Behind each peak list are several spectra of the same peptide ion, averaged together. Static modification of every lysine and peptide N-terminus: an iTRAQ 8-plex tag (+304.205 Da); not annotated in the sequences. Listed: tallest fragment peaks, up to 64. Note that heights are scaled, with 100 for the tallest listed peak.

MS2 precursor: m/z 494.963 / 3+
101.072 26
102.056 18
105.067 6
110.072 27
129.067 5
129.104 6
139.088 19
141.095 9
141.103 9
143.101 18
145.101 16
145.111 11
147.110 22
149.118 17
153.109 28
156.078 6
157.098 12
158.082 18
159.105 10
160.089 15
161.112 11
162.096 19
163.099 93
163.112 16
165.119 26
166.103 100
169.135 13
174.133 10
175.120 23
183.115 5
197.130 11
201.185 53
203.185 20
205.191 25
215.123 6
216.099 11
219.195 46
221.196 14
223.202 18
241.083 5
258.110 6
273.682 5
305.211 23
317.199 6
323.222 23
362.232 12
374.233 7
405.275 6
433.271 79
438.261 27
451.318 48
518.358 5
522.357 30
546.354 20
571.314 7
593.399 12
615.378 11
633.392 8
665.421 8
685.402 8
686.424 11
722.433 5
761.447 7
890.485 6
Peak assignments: 451.318 is y1, 522.357 is y2, 593.399 is y3, 722.433 is y4, 433.271 is b1, 546.354 is b2, 633.392 is b3, 761.447 is b4, 890.485 is b5, 615.378 is b3-18, 405.275 is a1, 518.358 is a2, 101.072 is imm. Q, 102.056 is imm. E, 305.211 is whole tag
Leading candidate: QISQEAAK
Certainty: 0.99
Modifications: only the fixed ones
Calculated monoisotopic mass: 1481.8663 Da
Matched intensity: 25%
Cleavages seen: 7 of 7
Taxon: Escherichia coli

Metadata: Organism: Escherichia coli. Method used for fragmentation: HCD.